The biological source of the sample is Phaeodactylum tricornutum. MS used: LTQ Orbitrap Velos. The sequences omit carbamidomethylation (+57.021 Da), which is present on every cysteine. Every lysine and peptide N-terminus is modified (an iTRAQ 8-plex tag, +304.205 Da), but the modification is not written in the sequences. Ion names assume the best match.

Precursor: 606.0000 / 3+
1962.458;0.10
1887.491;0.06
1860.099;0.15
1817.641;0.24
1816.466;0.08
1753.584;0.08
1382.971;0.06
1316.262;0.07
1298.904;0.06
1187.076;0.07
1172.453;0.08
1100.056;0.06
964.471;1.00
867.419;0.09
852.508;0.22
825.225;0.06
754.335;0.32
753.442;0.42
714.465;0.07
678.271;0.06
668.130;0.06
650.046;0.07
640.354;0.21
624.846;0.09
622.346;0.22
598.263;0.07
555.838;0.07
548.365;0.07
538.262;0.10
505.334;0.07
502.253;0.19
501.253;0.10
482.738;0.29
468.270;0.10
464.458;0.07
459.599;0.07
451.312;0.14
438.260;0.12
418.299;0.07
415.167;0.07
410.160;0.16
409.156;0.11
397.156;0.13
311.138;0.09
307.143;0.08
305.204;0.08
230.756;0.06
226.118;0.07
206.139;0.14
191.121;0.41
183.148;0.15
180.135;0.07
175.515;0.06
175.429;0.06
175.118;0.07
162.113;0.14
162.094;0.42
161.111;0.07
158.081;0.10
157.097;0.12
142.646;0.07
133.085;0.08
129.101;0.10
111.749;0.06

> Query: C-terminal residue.
R, that is, arginine.

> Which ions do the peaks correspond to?
175.118 y1, 538.262 y4, 754.335 y6, 867.419 y7, 964.471 y8, 482.738 y8^2, 468.270 b1, 640.354 b3, 753.442 b4, 852.508 b5, 622.346 b3-H2O

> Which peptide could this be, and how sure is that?
YATLVPITDAEYR (99%)

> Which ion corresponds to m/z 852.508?
Peak m/z 852.508 -> b5: the first 5 residues (YATLV), charge 1+.

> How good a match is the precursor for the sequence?
We calculate m/z 605.9980, so the error is +3.3 ppm.

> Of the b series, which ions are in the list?
b1, b3, b4 and b5.